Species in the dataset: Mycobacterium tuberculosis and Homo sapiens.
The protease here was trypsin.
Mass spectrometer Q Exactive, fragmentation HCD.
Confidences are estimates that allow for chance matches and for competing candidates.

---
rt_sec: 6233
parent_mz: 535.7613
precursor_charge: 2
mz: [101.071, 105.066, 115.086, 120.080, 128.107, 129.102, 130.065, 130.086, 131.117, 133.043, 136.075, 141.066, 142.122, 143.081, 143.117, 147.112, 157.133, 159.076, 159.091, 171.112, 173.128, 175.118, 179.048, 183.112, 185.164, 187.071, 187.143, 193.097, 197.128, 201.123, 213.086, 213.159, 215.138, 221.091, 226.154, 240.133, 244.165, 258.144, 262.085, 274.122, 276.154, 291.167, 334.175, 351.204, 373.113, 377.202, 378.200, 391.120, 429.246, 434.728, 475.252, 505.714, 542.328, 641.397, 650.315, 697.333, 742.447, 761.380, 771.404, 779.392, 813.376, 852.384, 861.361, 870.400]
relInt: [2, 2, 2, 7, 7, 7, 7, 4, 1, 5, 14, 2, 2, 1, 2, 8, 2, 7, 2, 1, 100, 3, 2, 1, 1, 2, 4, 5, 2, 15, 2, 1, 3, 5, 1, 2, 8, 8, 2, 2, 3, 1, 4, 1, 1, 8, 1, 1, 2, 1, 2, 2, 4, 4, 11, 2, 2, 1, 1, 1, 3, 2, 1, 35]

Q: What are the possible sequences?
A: SIGYLC[Carbamidomethyl]TEK
Chance of being right: 0.99

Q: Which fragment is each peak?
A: y_1-H2O+ 129.102 | y_1-NH3+ 130.086 | imm. C(cam) 133.043 | imm. Y 136.075 | internal-IG-CO 143.117 | y_1+ 147.112 | internal-IG 171.112 | a_2+ 173.128 | b_2-H2O+ 183.112 | internal-GY-CO 193.097 | b_2+ 201.123 | internal-GY 221.091 | b_3-H2O+ 240.133 | b_3+ 258.144 | internal-C[Carbamidomethyl]T 262.085 | internal-LC[Carbamidomethyl] 274.122 | y_2+ 276.154 | internal-IGY 334.175 | y_3+ 377.202 | y_5+ 650.315 | y_6+ 813.376 | y_7-H2O+ 852.384 | y_7+ 870.400

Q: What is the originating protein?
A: Protein LEG1 homolog (LEG1, Q6P5S2, Homo sapiens), residues 303 to 311.

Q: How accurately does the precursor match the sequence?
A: Since the calculated m/z is 535.7630, the error works out to -3.1 ppm.